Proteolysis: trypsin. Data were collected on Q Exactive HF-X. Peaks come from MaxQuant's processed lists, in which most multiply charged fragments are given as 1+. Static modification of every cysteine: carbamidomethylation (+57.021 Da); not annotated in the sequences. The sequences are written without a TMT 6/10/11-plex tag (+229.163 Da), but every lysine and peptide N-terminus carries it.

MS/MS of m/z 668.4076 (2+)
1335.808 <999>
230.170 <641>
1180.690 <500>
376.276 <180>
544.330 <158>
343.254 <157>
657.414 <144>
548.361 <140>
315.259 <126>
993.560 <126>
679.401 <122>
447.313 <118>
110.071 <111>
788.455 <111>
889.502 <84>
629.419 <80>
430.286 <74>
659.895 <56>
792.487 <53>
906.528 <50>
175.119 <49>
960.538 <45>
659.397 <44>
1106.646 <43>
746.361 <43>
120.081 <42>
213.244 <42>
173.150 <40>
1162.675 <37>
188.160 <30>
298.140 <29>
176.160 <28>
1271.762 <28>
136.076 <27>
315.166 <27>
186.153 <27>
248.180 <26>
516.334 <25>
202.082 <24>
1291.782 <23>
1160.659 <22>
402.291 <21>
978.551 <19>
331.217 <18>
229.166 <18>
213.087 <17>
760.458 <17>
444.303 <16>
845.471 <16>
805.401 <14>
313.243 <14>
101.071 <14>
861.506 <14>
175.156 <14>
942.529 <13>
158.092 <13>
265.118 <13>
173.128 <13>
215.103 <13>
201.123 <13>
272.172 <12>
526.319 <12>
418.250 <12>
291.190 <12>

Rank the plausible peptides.
LSNLMTAK
P(correct): 99%

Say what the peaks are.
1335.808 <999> [precursor]
230.170 <641> [tag ion]
1180.690 <500> [?]
376.276 <180> [y1]
544.330 <158> [b3]
343.254 <157> [b1]
657.414 <144> [b4]
548.361 <140> [y3]
315.259 <126> [a1]
993.560 <126> [y7]
679.401 <122> [y4]
447.313 <118> [y2]
110.071 <111> [?]
788.455 <111> [b5]
889.502 <84> [b6]
629.419 <80> [a4]
430.286 <74> [b2]
659.895 <56> [precursor-NH3(2+)]
792.487 <53> [y5]
906.528 <50> [y6]
175.119 <49> [?]
960.538 <45> [b7]
659.397 <44> [precursor-H2O(2+)]
1106.646 <43> [?]
746.361 <43> [?]
120.081 <42> [?]
213.244 <42> [?]
173.150 <40> [?]
1162.675 <37> [?]
188.160 <30> [?]
298.140 <29> [?]
176.160 <28> [?]
1271.762 <28> [?]
136.076 <27> [?]
315.166 <27> [int. SNL]
186.153 <27> [?]
248.180 <26> [?]
516.334 <25> [a3]
202.082 <24> [?]
1291.782 <23> [?]
1160.659 <22> [?]
402.291 <21> [a2]
978.551 <19> [?]
331.217 <18> [?]
229.166 <18> [?]
213.087 <17> [?]
760.458 <17> [a5]
444.303 <16> [?]
845.471 <16> [?]
805.401 <14> [?]
313.243 <14> [?]
101.071 <14> [?]
861.506 <14> [a6]
175.156 <14> [?]
942.529 <13> [b7-H2O]
158.092 <13> [?]
265.118 <13> [?]
173.128 <13> [?]
215.103 <13> [?]
201.123 <13> [?]
272.172 <12> [?]
526.319 <12> [b3-H2O]
418.250 <12> [?]
291.190 <12> [?]

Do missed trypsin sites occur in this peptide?
None were missed.

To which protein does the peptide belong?
Sphingosine-1-phosphate lyase 1 (SGPL1, O95470), residues 463 to 470.

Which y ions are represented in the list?
y1, y2, y3, y4, y5, y6 and y7.